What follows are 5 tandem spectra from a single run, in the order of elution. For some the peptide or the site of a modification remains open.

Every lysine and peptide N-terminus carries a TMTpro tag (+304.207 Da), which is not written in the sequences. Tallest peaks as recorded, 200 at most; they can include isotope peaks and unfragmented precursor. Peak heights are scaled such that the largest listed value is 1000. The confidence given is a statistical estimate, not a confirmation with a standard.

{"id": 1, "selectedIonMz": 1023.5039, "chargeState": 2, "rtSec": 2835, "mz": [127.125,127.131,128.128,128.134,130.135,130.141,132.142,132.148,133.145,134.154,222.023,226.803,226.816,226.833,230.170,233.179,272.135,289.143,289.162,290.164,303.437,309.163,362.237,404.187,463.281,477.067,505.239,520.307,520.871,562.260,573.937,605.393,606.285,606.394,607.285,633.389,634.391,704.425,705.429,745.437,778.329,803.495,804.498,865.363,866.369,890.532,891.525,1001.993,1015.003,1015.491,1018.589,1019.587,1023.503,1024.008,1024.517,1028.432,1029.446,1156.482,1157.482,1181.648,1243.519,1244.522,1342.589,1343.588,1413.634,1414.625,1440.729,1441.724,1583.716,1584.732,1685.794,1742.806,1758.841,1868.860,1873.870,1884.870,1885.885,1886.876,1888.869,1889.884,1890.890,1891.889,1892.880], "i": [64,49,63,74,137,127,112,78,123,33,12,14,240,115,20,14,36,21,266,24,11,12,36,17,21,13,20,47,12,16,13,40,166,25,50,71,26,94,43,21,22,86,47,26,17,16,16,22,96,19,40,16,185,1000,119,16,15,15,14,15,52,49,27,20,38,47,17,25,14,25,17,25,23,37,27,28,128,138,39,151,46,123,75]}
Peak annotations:
289.162	y2 +NR
404.187	y3 +D
505.239	y4 +T
606.285	y5 +T
778.329	y7 +GD
865.363	y8 +S
1028.432	y9 +Y
1156.482	y10 +Q
1243.519	y11 +S
1342.589	y12 +V
1413.634	y13 +A
1583.716	y15 +GI
362.237	b1 +G
463.281	b2 +T
520.307	b3 +G
633.389	b4 +I
704.425	b5 +A
803.495	b6 +V
890.532	b7 +S
1018.589	b8 +Q
1181.648	b9 +Y
1440.729	b12 +SGD
272.135	y2-NH3
605.393	a4
1015.003	p-NH3²⁺
1023.503	p²⁺
127.125	reporter
127.131	reporter
128.128	reporter
128.134	reporter
130.135	reporter
130.141	reporter
132.142	reporter
132.148	reporter
133.145	reporter
134.154	reporter
290.164	y2 iso1
606.394	a4 iso1
607.285	y5 iso1
634.391	b4 iso1
705.429	b5 iso1
804.498	b6 iso1
866.369	y8 iso1
1019.587	b8 iso1
1157.482	y10 iso1
1244.522	y11 iso1
1343.588	y12 iso1
1441.724	b12 iso1
1584.732	y15 iso1
Top hit: GTGIAVSQYSGDTTDNR
Conf.: 0.99
Theoretical neutral mass: 2044.9986 Da

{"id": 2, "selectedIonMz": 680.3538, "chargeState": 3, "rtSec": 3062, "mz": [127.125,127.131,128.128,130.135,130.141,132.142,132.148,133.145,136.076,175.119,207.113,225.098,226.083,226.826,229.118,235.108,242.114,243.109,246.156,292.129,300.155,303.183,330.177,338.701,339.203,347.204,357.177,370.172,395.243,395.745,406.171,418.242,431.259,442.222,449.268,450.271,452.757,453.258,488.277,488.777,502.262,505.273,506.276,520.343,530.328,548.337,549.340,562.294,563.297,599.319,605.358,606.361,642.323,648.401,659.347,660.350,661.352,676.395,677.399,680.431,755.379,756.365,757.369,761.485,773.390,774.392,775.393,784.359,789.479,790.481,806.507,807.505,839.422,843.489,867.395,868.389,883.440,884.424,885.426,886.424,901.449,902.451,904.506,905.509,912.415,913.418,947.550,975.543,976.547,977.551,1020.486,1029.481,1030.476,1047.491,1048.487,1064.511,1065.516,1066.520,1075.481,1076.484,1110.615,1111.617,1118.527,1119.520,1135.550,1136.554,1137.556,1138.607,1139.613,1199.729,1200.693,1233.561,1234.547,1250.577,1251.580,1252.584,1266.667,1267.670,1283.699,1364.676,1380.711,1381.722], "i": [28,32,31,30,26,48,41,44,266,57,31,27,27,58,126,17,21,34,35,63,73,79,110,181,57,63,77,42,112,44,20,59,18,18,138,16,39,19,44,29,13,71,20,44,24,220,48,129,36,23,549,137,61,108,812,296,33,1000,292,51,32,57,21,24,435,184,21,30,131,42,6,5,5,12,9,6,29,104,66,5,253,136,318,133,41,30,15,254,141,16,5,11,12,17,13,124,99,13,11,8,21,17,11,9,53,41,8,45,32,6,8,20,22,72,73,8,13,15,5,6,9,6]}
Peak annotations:
175.119	y1 +R
246.156	y2 +A
347.204	y3 +T
418.242	y4 +A
505.273	y5 +S
562.294	y6 +G
659.347	y7 +P
330.177	y7²⁺
773.390	y8 +N
901.449	y9 +Q
1064.511	y10 +Y
1135.550	y11 +A
1250.577	y12 +D
449.268	b2 +GS
548.337	b3 +V
605.358	b4 +G
676.395	b5 +A
789.479	b6 +I
904.506	b7 +D
975.543	b8 +A
1138.607	b9 +Y
1266.667	b10 +Q
1380.711	b11 +N
642.323	y7-NH3
755.379	y8-H2O
756.365	y8-NH3
883.440	y9-H2O
884.424	y9-NH3
442.222	y9-H2O²⁺
1047.491	y10-NH3
1118.527	y11-NH3
1233.561	y12-NH3
431.259	b2-H2O
530.328	b3-H2O
520.343	a3
648.401	a5
761.485	a6
947.550	a8
1110.615	a9
207.113	int AY-CO
229.118	int ID
235.108	int AY
242.114	int PGS
243.109	int QN
292.129	int YQ
300.155	int AID
357.177	int GAID
406.171	int YQN
136.076	imm Y
127.125	reporter
127.131	reporter
128.128	reporter
130.135	reporter
130.141	reporter
132.142	reporter
132.148	reporter
133.145	reporter
450.271	b2 iso1
506.276	y5 iso1
549.340	b3 iso1
563.297	y6 iso1
606.361	b4 iso1
660.350	y7 iso1
661.352	y7 iso2
677.399	b5 iso1
757.369	y8-NH3 iso1
774.392	y8 iso1
775.393	y8 iso2
790.481	b6 iso1
885.426	y9-NH3 iso1
886.424	y9-NH3 iso2
902.451	y9 iso1
905.509	b7 iso1
976.547	b8 iso1
977.551	b8 iso2
1048.487	y10-NH3 iso1
1065.516	y10 iso1
1066.520	y10 iso2
1111.617	a9 iso1
1136.554	y11 iso1
1137.556	y11 iso2
1139.613	b9 iso1
1251.580	y12 iso1
1252.584	y12 iso2
1267.670	b10 iso1
1381.722	b11 iso1
Top hit: GSVGAIDAYQNPGSATAR
Conf.: 0.99
Theoretical neutral mass: 2038.0404 Da

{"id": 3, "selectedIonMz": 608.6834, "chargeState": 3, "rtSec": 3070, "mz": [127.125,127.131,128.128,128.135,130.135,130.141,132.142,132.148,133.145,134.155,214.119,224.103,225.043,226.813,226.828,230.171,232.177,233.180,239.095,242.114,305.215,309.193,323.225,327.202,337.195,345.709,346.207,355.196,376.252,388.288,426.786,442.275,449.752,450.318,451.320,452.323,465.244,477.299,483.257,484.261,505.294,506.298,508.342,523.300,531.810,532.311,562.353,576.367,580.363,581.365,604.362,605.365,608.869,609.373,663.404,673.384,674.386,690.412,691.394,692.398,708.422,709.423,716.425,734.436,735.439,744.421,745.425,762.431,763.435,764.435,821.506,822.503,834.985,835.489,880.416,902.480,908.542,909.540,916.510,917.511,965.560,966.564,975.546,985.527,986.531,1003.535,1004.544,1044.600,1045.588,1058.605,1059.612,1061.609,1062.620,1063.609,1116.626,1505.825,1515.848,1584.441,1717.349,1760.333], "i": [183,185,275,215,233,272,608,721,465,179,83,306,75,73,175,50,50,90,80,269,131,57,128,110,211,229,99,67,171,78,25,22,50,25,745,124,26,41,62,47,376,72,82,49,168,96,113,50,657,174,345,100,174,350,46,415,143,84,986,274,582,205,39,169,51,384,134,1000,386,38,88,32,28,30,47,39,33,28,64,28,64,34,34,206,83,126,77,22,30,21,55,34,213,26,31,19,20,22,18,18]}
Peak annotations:
451.320	y1 +K
580.363	y2 +E
708.422	y3 +Q
821.506	y4 +I
908.542	y5 +S
965.560	y6 +G
1062.620	y7 +P
531.810	y7²⁺
376.252	b1 +A
505.294	b2 +E
604.362	b3 +V
691.394	b4 +S
762.431	b5 +A
916.510	b7 +PG
1003.535	b8 +S
1116.626	b9 +I
562.353	y2-H2O
690.412	y3-H2O
345.709	y3-H2O²⁺
1044.600	y7-H2O
1045.588	y7-NH3
523.300	y7-NH3²⁺
673.384	b4-H2O
744.421	b5-H2O
985.527	b8-H2O
477.299	a2
576.367	a3
663.404	a4
734.436	a5
975.546	a8
224.103	int PGS-H2O
242.114	int PGS
355.196	int VSAP
483.257	int PGSIQ
305.215	tag ion
127.125	reporter
127.131	reporter
128.128	reporter
128.135	reporter
130.135	reporter
130.141	reporter
132.142	reporter
132.148	reporter
133.145	reporter
134.155	reporter
452.323	y1 iso1
506.298	b2 iso1
532.311	y7²⁺ iso1
581.365	y2 iso1
605.365	b3 iso1
674.386	b4-H2O iso1
692.398	b4 iso1
709.423	y3 iso1
735.439	a5 iso1
745.425	b5-H2O iso1
763.435	b5 iso1
764.435	b5 iso2
822.503	y4 iso1
909.540	y5 iso1
917.511	b7 iso1
966.564	y6 iso1
986.531	b8-H2O iso1
1004.544	b8 iso1
Top hit: AEVSAPGSIQEK
Conf.: 0.99
Theoretical neutral mass: 1823.0286 Da

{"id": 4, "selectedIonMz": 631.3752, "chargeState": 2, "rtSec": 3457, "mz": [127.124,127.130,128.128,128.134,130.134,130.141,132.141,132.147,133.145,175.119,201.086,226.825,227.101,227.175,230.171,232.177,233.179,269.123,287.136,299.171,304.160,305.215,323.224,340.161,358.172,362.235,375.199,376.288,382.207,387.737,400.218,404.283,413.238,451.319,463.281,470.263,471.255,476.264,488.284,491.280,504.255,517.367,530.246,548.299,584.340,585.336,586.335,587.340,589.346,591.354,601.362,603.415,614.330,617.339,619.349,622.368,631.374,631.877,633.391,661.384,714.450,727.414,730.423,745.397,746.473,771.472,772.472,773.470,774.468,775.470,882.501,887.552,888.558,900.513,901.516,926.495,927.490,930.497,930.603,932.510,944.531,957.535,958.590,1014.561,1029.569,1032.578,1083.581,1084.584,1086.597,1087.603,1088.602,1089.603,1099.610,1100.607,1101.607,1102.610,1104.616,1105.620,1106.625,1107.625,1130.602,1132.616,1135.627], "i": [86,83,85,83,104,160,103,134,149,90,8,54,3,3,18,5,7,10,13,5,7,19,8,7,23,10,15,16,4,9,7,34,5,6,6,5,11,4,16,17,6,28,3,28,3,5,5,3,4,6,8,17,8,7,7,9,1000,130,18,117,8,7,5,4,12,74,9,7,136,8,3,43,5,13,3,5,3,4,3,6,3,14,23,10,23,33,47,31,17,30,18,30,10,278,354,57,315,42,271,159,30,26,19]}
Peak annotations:
175.119	y1 +R
304.160	y2 +E
375.199	y3 +A
488.284	y4 +I
601.362	y5 +I
714.450	y6 +L
771.472	y7 +G
900.513	y8 +E
362.235	b1 +G
491.280	b2 +E
548.299	b3 +G
661.384	b4 +L
774.468	b5 +I
887.552	b6 +I
958.590	b7 +A
287.136	y2-NH3
358.172	y3-NH3
471.255	y4-NH3
584.340	y5-NH3
882.501	y8-H2O
463.281	a2
633.391	a4
746.473	a5
622.368	p-H2O²⁺
631.374	p²⁺
413.238	int EGLI
305.215	tag ion
127.124	reporter
127.130	reporter
128.128	reporter
128.134	reporter
130.134	reporter
130.141	reporter
132.141	reporter
132.147	reporter
133.145	reporter
631.877	p²⁺ iso1
772.472	y7 iso1
773.470	y7 iso2
775.470	b5 iso1
888.558	b6 iso1
901.516	y8 iso1
Top hit: GEGLIIAER
Conf.: 0.99
Theoretical neutral mass: 1260.7362 Da

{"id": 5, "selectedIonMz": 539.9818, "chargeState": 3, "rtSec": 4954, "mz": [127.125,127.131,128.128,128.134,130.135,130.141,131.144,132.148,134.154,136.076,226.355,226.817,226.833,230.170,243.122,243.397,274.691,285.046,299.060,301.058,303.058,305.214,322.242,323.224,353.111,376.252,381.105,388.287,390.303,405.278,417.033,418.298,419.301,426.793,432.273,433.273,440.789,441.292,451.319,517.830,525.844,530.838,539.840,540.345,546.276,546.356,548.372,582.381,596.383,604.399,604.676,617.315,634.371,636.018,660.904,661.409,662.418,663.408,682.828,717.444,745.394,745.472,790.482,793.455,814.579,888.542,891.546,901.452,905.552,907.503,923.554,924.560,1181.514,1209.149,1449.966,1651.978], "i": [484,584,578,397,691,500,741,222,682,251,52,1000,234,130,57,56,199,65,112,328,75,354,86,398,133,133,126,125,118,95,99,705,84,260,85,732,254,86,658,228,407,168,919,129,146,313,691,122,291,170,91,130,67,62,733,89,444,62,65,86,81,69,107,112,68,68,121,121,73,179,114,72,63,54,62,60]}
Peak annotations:
451.319	y1 +K
548.372	y2 +P
274.691	y2²⁺
418.298	b1 +I
662.418	b3 +PF
793.455	b4 +M
907.503	b5 +N
390.303	a1
136.076	imm Y
305.214	tag ion
127.125	reporter
127.131	reporter
128.128	reporter
128.134	reporter
130.135	reporter
130.141	reporter
131.144	reporter
132.148	reporter
134.154	reporter
419.301	b1 iso1
Top hit: IPFMNYPK
Conf.: 0.60
Next best: LPFMNYPK (prob. 0.35)

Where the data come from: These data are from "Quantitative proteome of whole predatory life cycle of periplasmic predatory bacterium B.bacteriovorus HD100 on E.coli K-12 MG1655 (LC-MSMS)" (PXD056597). In terms of species, the sample is from Bdellovibrio bacteriovorus HD100. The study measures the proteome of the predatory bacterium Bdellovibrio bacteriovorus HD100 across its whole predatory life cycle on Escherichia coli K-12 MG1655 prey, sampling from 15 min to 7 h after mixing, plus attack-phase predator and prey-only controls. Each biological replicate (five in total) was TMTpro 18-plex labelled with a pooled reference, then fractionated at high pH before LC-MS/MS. Experimental condition: strain: HD100 and K-12 MG1655; material: cell pellet; genotype: wild type; medium: Ca/HEPES buffer. Proteins were digested with trypsin. Acquired on Orbitrap Fusion Lumos.